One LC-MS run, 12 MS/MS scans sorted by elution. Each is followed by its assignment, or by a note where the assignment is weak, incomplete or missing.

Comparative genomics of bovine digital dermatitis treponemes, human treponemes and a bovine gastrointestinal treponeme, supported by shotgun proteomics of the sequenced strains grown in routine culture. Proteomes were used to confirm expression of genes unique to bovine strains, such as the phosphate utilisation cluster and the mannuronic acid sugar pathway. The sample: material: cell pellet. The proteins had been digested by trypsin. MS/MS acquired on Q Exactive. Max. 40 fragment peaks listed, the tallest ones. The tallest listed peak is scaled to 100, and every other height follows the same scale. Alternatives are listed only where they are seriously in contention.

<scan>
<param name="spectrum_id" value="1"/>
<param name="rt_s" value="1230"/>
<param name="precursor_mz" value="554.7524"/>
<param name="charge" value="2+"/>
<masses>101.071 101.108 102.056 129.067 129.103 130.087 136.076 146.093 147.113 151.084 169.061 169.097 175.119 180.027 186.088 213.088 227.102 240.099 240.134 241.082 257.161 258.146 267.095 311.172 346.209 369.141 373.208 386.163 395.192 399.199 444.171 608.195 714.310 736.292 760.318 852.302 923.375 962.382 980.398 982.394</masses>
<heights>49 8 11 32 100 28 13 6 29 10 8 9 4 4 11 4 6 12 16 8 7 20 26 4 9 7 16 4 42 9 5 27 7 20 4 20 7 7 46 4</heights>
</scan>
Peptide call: KGYSYDPEK + a sodium ion in place of a proton (+21.982 Da) (site open)
Probability: 90%
Could also be: -
Precursor neutral mass: 1107.490 Da
Peak identities:
a1: 101.11
y1-H2O: 129.10
y1-NH3: 130.09
Y immonium: 136.08
y1: 147.11
b2-NH3: 169.10
y3: 395.19
b6: 714.31
y6: 760.32
y7: 923.38
b8: 962.38
y8: 980.40

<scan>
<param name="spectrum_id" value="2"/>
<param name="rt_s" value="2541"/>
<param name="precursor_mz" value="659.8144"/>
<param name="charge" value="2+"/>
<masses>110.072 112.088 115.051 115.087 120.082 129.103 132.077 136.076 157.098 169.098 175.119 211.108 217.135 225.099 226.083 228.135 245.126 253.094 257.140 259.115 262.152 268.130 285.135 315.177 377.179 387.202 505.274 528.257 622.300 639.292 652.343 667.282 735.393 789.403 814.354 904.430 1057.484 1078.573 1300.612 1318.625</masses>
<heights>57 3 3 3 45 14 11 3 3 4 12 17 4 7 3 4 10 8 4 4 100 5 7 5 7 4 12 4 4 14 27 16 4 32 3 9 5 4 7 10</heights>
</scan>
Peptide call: LN(-17.03)GFDHFKDSR
Probability: 70%
Could also be: -
Precursor neutral mass: 1317.614 Da
Peak identities:
H immonium: 110.07
R-NH3 immonium: 112.09
F immonium: 120.08
y1: 175.12
b2: 211.11
internal DH-CO: 225.10
y2-NH3: 245.13
internal DH: 253.09
internal HF-CO: 257.14
y2: 262.15
b3: 268.13
internal HF: 285.14
y3: 377.18
y4: 505.27
internal DHFK: 528.26
a6: 639.29
y5: 652.34
b6: 667.28
y6: 789.40
b7: 814.35
y7: 904.43
b9: 1057.48
precursor: 1318.63

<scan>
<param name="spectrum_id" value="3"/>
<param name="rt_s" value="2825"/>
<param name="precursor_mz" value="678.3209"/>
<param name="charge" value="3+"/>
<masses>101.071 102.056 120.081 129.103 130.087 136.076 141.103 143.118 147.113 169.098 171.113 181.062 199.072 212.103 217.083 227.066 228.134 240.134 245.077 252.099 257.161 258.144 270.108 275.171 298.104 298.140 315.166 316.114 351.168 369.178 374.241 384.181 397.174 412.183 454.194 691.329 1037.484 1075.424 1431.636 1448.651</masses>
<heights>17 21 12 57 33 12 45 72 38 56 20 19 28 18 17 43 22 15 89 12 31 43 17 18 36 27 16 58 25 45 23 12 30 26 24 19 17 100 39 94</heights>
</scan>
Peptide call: EDAVGIPAENPNLSDDVQK with a sodium ion in place of a proton (+21.982 Da) (unlocalised)
Probability: 40%
Could also be: -
Precursor neutral mass: 2031.941 Da
Peak identities:
Q immonium: 101.07
a1: 102.06
y1-H2O: 129.10
y1-NH3: 130.09
internal PA-CO: 141.10
internal AV-CO: 143.12
y1: 147.11
internal PA: 169.10
internal AV: 171.11
internal NP: 212.10
a2: 217.08
b2-H2O: 227.07
internal NL: 228.13
b2: 245.08
y2-H2O: 257.16
y2-NH3: 258.14
y2: 275.17
b3-H2O: 298.10
internal NLS: 315.17
b3: 316.11
y3: 374.24
b4-H2O: 397.17
b5-H2O: 454.19
y6: 691.33
y13-NH3: 1431.64
y13: 1448.65

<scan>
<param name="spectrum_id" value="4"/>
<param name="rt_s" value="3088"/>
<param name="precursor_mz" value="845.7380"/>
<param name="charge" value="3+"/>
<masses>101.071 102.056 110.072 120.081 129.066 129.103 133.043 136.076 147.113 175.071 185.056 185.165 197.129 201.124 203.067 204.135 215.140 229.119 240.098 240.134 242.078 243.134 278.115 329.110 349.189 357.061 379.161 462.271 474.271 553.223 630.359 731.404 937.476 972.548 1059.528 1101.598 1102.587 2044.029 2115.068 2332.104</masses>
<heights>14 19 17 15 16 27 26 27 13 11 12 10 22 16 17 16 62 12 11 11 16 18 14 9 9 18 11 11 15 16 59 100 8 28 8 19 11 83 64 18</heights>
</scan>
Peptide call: DSGC(+57.02)AGNC(+57.02)RPTGTVEQLTGVIRGE selected as M+1
Probability: 90%
Could also be: -
PTMs: carbamidomethylation on C4 and carbamidomethylation on C8
Molecular formula: C100H168N34O39S2
Precursor neutral mass: 2534.192 Da (M+1 peak)
Order not shown by the fragments: D1-S2, G3-C4, G6-V14, Q16-L17, G19-V20, I21-E24
Peak identities:
Q immonium: 101.07
E immonium: 102.06
internal AG: 129.07
C(cam) immonium: 133.04
a2: 175.07
b2-H2O: 185.06
internal LT-H2O: 197.13
internal TV: 201.12
b2: 203.07
internal LT: 215.14
internal VE: 229.12
b3-H2O: 242.08
y4: 474.27
y6: 630.36
y7: 731.40
y9: 972.55
y10: 1101.60
y19: 2044.03
y20: 2115.07
y22: 2332.10

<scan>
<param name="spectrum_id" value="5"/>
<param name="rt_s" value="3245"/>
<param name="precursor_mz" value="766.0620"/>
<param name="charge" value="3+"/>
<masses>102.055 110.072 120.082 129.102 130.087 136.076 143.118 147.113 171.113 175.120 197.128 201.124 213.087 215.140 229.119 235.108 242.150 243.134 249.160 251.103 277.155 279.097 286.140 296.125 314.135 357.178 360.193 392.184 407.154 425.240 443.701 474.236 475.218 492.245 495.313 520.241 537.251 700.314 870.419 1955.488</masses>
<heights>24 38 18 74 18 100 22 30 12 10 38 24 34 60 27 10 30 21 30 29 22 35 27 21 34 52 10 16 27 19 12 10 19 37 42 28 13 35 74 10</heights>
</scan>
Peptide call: ELIDKTGLEPDTIGIYSSDTK selected as M+1
Probability: 90%
Could also be: -
PTMs: none
Molecular formula: C100H163N23O38
Precursor neutral mass: 2295.164 Da (M+1 peak)
Order not shown by the fragments: E1-L2, I3-I13, G14-I15, S17-T20
Peak identities:
a1: 102.06
y1-H2O: 129.10
y1-NH3: 130.09
Y immonium: 136.08
y1: 147.11
a2: 215.14
b2: 243.13
internal PDT-H2O: 296.13
internal PDT: 314.14
y5: 537.25
y6: 700.31
y8: 870.42

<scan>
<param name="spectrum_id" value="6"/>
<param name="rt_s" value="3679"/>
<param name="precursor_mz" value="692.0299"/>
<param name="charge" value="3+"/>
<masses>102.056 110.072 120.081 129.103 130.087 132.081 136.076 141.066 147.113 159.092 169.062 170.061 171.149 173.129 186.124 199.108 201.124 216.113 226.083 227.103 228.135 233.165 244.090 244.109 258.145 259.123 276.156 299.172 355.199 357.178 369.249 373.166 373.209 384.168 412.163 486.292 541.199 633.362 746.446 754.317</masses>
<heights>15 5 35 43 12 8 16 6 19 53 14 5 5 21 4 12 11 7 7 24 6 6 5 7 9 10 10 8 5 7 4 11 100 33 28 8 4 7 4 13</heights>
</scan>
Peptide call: EGGWENVKIENALFIPEK selected as M+1
Probability: 90%
Could also be: -
PTMs: none
Molecular formula: C95H145N23O29
Precursor neutral mass: 2073.068 Da (M+1 peak)
Order not shown by the fragments: E1-G3, W4-A12
Peak identities:
a1: 102.06
F immonium: 120.08
y1-H2O: 129.10
y1-NH3: 130.09
y1: 147.11
W immonium: 159.09
b2-H2O: 169.06
internal PE-CO: 199.11
internal GW-CO: 216.11
b3-H2O: 226.08
internal PE: 227.10
b3: 244.09
internal GW: 244.11
y2-H2O: 258.15
y2: 276.16
internal NAL: 299.17
y3-H2O: 355.20
internal IEN: 357.18
y3: 373.21
b4-H2O: 412.16
y4: 486.29
y5: 633.36
y6: 746.45
b7-H2O: 754.32

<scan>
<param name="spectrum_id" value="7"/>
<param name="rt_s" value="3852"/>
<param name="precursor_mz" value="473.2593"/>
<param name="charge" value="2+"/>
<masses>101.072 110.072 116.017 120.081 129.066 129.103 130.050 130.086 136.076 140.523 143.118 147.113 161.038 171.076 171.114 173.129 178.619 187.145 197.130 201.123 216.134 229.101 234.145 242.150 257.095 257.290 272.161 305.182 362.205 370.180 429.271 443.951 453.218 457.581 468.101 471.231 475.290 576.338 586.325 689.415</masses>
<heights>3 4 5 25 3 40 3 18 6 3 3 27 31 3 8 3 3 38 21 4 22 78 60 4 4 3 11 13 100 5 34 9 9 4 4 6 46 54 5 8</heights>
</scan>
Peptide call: C(+39.99)ILTIGASK
Probability: 75%
Could also be: -
Precursor neutral mass: 944.504 Da
Peak identities:
internal GA-CO: 101.07
a1: 116.02
internal GA: 129.07
y1-H2O: 129.10
y1-NH3: 130.09
internal IG-CO: 143.12
y1: 147.11
internal IG: 171.11
y2-H2O: 216.13
a2: 229.10
y2: 234.15
internal IGA: 242.15
b2: 257.10
internal TIG: 272.16
y3: 305.18
y4: 362.21
b3: 370.18
b4-H2O: 453.22
b4: 471.23
y5: 475.29
y6: 576.34
y7: 689.42

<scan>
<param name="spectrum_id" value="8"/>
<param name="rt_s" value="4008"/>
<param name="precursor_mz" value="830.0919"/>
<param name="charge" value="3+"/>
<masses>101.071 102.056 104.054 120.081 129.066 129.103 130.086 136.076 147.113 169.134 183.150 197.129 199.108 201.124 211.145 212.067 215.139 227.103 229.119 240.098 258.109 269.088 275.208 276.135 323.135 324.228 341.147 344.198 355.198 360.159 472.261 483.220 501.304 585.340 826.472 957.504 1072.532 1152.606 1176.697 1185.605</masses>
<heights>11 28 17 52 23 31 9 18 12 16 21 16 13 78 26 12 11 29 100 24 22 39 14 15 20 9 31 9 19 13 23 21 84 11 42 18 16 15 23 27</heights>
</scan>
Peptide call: VEMAGETPVFQILDMPEVPEKK selected as M+1
Probability: 90%
Could also be: -
PTMs: none
Molecular formula: C111H179N25O35S2
Precursor neutral mass: 2487.254 Da (M+1 peak)
Order not shown by the fragments: V1-E2, A4-I12, P16-V18, P19-E20
Peak identities:
Q immonium: 101.07
E immonium: 102.06
M immonium: 104.05
F immonium: 120.08
internal AG: 129.07
y1-H2O: 129.10
y1-NH3: 130.09
y1: 147.11
internal PV-CO: 169.13
internal PV: 197.13
internal TP: 199.11
a2: 201.12
internal PE: 227.10
b2: 229.12
internal AGE-H2O: 240.10
internal AGE: 258.11
y2: 275.21
internal FQ: 276.14
internal PVF: 344.20
internal PEK: 355.20
b3: 360.16
y4: 501.30
internal PVFQI: 585.34
y7: 826.47
y8: 957.50
y9: 1072.53
y10: 1185.61

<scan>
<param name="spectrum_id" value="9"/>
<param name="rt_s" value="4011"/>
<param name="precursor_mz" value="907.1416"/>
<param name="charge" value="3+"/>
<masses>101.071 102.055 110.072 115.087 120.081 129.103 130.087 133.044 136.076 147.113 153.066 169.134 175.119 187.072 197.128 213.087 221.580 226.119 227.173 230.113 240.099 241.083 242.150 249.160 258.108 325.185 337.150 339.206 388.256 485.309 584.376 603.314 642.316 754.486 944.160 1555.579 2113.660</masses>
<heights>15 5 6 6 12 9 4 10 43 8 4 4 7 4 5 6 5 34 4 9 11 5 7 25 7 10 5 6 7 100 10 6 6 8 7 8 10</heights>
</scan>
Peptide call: LYEQVETLQTLC(+57.02)TQEQGIVPQLK selected as M+1
Probability: 60%
Could also be: -
Precursor neutral mass: 2718.403 Da (M+1 peak)
Peak identities:
Q immonium: 101.07
E immonium: 102.06
y1-H2O: 129.10
y1-NH3: 130.09
C(cam) immonium: 133.04
Y immonium: 136.08
y1: 147.11
internal VP-CO: 169.13
internal VP: 197.13
internal PQ: 226.12
internal QT: 230.11
internal EQ-H2O: 240.10
internal LQ: 242.15
a2: 249.16
internal EQ: 258.11
internal VPQ: 325.19
internal PQL: 339.21
y3: 388.26
y4: 485.31
y5: 584.38
y7: 754.49

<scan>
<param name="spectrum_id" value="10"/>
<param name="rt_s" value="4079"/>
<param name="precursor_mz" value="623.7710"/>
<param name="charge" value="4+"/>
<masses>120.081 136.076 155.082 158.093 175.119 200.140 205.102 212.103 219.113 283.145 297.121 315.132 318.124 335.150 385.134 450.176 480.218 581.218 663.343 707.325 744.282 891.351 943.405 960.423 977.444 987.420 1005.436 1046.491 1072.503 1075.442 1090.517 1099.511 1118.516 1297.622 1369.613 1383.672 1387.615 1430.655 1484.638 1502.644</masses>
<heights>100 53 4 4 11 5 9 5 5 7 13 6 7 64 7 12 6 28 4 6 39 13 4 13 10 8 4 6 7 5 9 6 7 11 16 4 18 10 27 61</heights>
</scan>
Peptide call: EANIPNINTIPGDDVFYMDC(+57.02)R, carrying a calcium ion in place of two protons (+37.947 Da) at an undetermined site
Probability: 90%
Could also be: -
Precursor neutral mass: 2491.055 Da
Peak identities:
F immonium: 120.08
Y immonium: 136.08
internal PG: 155.08
y1-NH3: 158.09
y1: 175.12
internal PN: 212.10
y2-NH3: 318.12
y2: 335.15
internal PGDD: 385.13
y3: 450.18
y4: 581.22
y5: 744.28
y6: 891.35
a9: 977.44
b9-H2O: 987.42
b9: 1005.44
a10: 1090.52
b10: 1118.52
b13-H2O: 1369.61
b13: 1387.62
b14-H2O: 1484.64
b14: 1502.64

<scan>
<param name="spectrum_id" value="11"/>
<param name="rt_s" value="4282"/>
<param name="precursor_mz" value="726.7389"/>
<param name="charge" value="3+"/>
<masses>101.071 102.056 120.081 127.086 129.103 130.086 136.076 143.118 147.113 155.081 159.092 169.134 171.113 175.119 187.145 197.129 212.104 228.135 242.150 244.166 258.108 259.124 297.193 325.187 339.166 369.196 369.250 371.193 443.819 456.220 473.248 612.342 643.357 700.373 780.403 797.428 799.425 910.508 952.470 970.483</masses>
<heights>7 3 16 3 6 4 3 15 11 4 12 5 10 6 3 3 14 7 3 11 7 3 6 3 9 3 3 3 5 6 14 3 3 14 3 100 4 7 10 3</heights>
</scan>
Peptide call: AVEQLAADTALAILPGGLPNSR selected as M+1
Probability: 90%
Could also be: -
PTMs: none
Molecular formula: C95H161N27O31
Precursor neutral mass: 2177.195 Da (M+1 peak)
Order not shown by the fragments: A1-V2, E3-A6, A7-A10, L11-I13, G17-L18, P19-S21
Peak identities:
Q immonium: 101.07
E immonium: 102.06
internal PG-CO: 127.09
a2: 143.12
internal PG: 155.08
b2: 171.11
y1: 175.12
internal PN: 212.10
internal GGL: 228.14
internal QL: 242.15
internal EQ: 258.11
internal LPN: 325.19
internal ALAI: 369.25
internal EQL: 371.19
y4-NH3: 456.22
y4: 473.25
b6: 612.34
y6: 643.36
y7: 700.37
b8-H2O: 780.40
y8: 797.43
y9: 910.51
b10-H2O: 952.47
b10: 970.48

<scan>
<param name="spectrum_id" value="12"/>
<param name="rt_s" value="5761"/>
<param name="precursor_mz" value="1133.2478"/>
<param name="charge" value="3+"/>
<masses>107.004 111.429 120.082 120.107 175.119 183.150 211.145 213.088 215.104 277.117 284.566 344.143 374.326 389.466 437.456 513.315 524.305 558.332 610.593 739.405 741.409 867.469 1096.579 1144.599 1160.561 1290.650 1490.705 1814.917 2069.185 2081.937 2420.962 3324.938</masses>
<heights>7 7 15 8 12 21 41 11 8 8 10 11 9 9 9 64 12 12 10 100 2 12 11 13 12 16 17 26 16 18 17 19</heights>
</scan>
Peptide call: SSAVAGLAQMENPDIVPLLAEFFEQPEPQLR selected as M+1
Probability: 60%
Could also be: -
Precursor neutral mass: 3396.722 Da (M+1 peak)
Peak identities:
F immonium: 120.08
y1: 175.12
internal PL-CO: 183.15
internal PL: 211.15
internal PD: 213.09
internal EF: 277.12
y4: 513.32
internal PLLAE: 524.31
y6: 739.41
y7: 867.47
y10: 1290.65
y12: 1490.71